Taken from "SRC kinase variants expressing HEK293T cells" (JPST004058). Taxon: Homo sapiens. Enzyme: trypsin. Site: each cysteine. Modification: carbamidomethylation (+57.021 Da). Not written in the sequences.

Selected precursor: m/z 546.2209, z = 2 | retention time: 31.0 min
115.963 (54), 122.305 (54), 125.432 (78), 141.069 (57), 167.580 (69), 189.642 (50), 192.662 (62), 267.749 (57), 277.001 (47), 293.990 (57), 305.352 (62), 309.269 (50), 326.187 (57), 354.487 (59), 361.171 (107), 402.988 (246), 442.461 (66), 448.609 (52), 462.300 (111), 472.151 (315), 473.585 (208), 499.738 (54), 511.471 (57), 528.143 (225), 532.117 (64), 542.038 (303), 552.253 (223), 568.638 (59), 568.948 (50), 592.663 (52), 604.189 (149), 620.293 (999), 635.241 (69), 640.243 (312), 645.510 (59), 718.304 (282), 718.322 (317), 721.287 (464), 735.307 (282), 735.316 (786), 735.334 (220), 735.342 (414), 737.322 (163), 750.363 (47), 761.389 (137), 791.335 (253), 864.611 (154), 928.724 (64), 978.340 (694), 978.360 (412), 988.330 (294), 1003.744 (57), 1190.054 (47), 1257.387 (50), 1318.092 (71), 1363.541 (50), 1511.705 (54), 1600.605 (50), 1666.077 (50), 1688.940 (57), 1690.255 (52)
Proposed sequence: LY[Phospho]DCVWR (high)
PTMs: phosphorylation on Y2
Precursor mass error: -3.2 ppm
Intensity explained: 28%
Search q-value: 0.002
Protein: Kelch-like protein 21 (KLHL21, Q9UJP4)
Stretches of unproven order: C4-R7
Annotated peaks:
115.963 54 ?
122.305 54 ?
125.432 78 ?
141.069 57 ?
167.580 69 ?
189.642 50 ?
192.662 62 ?
267.749 57 ?
277.001 47 ?
293.990 57 ?
305.352 62 ?
309.269 50 ?
326.187 57 ?
354.487 59 ?
361.171 107 ?
402.988 246 ?
442.461 66 ?
448.609 52 ?
462.300 111 ?
472.151 315 b3
473.585 208 ?
499.738 54 ?
511.471 57 ?
528.143 225 ?
532.117 64 ?
542.038 303 ?
552.253 223 ?
568.638 59 ?
568.948 50 ?
592.663 52 ?
604.189 149 ?
620.293 999 y4
635.241 69 ?
640.243 312 ?
645.510 59 ?
718.304 282 y5-NH3
718.322 317 ?
721.287 464 ?
735.307 282 ?
735.316 786 y5
735.334 220 ?
735.342 414 ?
737.322 163 ?
750.363 47 ?
761.389 137 ?
791.335 253 ?
864.611 154 ?
928.724 64 ?
978.340 694 ?
978.360 412 y6
988.330 294 ?
1003.744 57 ?
1190.054 47 ?
1257.387 50 ?
1318.092 71 ?
1363.541 50 ?
1511.705 54 ?
1600.605 50 ?
1666.077 50 ?
1688.940 57 ?
1690.255 52 ?